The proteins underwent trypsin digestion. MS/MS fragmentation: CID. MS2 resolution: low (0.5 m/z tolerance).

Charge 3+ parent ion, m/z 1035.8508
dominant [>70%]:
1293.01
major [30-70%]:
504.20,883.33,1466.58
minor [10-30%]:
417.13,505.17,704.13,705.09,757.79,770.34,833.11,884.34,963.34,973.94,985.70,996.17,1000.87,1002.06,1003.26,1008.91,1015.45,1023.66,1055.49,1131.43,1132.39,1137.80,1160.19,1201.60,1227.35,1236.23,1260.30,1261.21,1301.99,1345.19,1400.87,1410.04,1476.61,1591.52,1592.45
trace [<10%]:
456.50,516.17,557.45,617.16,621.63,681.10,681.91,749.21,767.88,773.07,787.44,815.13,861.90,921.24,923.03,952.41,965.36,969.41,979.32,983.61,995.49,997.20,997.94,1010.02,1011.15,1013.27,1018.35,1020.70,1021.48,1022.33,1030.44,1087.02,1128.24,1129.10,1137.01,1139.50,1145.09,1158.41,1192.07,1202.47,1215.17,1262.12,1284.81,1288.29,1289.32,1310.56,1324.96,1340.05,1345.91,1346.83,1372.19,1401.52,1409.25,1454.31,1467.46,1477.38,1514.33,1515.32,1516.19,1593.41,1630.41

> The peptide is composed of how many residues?
24 residues in total.

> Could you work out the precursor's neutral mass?
Taking the proton mass 1.00728 off the m/z and then multiplying by 3 gives 3104.531 Da.

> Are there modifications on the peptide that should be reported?
Yes, as follows: a TMT 6/10/11-plex tag on the N-terminus.

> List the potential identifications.
[TMT6plex]-ILSQVLFTETDDPEEYYESLSELR
Conf.: 0.99

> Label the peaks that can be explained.
y3 or y7(2+) (417.13); y4 (504.20); y4+i (505.17); y5 (617.16); y6 (704.13); y6+i (705.09); y12(2+) (757.79); b5 (770.34); y7 (833.11); b6 (883.33); b6+i (884.34); b15(2+) (973.94); y8 (996.17); y8+i (997.20); b7 (1030.44); b16(2+) (1055.49); b8 (1131.43); b8+i (1132.39); b17(2+) (1137.01); b18(2+) (1201.60); b9 (1260.30); y10 (1288.29); y10+i (1289.32); b20-18(2+) or b20-17(2+) (1293.01); b21(2+) (1345.19); b23(2+) (1466.58); b11 (1476.61); y12 (1514.33); y12+i (1515.32); b12 (1591.52); b12+i (1592.45)